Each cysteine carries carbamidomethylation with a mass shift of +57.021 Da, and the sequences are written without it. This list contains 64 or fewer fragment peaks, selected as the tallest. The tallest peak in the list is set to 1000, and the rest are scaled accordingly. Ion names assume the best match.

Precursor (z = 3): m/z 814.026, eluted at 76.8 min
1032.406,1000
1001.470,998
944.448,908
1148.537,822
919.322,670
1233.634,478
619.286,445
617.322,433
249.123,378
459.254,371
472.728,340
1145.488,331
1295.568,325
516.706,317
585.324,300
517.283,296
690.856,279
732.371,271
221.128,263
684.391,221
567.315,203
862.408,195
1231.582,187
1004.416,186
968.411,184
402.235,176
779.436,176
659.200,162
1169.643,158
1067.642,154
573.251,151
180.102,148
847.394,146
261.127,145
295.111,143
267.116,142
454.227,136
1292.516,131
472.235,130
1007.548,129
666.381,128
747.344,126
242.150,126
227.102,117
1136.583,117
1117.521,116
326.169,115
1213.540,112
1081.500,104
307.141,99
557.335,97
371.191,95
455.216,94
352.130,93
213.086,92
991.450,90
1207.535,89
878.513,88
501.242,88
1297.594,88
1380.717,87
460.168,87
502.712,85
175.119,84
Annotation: {"402.235": "y4", "459.254": "y5 +G", "619.286": "y6 +C", "732.371": "y7 +I", "847.394": "y8 +D", "944.448": "y9 +P", "472.728": "y9 2+", "1001.470": "y10 +G", "501.242": "y10 2+", "1148.537": "y11 +F", "1295.568": "y12 +M[Oxidation]", "659.200": "b6", "919.322": "b8 +PY", "460.168": "b8 2+", "1032.406": "b9 +L", "516.706": "b9 2+", "1145.488": "b10 +I", "573.251": "b10 2+", "1292.516": "b11 +M[Oxidation]", "221.128": "y5-H2O 2+", "1231.582": "y12-CH4SO", "968.411": "b9-CH4SO", "1004.416": "a9", "213.086": "internal PD", "261.127": "internal IM[Oxidation]", "267.116": "internal M[Oxidation]F-CO", "295.111": "internal M[Oxidation]F", "326.169": "internal PDI", "352.130": "internal M[Oxidation]FG"}
ID: DM[Oxidation]HGDSPYLIM[Oxidation]FGPDICGPGTK, very strong, 99%
PTMs: oxidation on M2 and oxidation on M11
Molecular formula: C105H158N26O35S3
Calculated monoisotopic mass: 2439.0545 Da
Intensity explained: 62%
Bonds covered: 12 of 21
Precursor neutral mass: 2439.056 Da
Residues whose order the peaks leave open: D1-S6, P7-Y8, P19-K22

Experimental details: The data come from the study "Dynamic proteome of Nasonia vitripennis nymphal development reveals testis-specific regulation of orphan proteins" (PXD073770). Source species: Nasonia vitripennis. Digestion of the proteins employed trypsin. MS instrument: Q Exactive HF.